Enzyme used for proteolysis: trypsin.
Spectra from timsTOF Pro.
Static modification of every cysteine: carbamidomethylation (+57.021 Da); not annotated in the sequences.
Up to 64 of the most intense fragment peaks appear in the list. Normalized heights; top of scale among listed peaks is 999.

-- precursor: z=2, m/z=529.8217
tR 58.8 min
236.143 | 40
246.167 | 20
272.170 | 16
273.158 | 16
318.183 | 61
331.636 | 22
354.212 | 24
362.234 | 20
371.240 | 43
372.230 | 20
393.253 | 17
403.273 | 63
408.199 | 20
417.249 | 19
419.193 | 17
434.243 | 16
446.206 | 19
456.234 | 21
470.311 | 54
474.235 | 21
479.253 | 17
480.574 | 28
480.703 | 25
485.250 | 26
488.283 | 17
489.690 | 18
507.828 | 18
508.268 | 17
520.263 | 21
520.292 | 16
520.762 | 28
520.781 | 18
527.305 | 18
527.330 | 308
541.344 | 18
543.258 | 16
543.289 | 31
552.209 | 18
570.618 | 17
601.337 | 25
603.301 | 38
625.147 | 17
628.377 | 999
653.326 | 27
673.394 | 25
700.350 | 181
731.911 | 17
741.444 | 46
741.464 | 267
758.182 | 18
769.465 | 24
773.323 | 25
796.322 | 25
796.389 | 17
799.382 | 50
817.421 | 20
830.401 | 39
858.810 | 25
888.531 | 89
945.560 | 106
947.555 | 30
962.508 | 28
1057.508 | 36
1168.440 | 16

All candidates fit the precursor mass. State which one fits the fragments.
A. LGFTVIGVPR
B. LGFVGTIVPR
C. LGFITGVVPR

C, LGFITGVVPR. Matched b and y ions stand at 7 for A, 7 for B and 9 for C.

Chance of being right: 99%
Assigned peaks:
272.170 → y_2
318.183 → b_3
354.212 → y_3-NH3
362.234 → y_7-H2O²⁺
371.240 → y_3
470.311 → y_4
527.330 → y_5
628.377 → y_6
741.464 → y_7
769.465 → b_8-H2O
888.531 → y_8
945.560 → y_9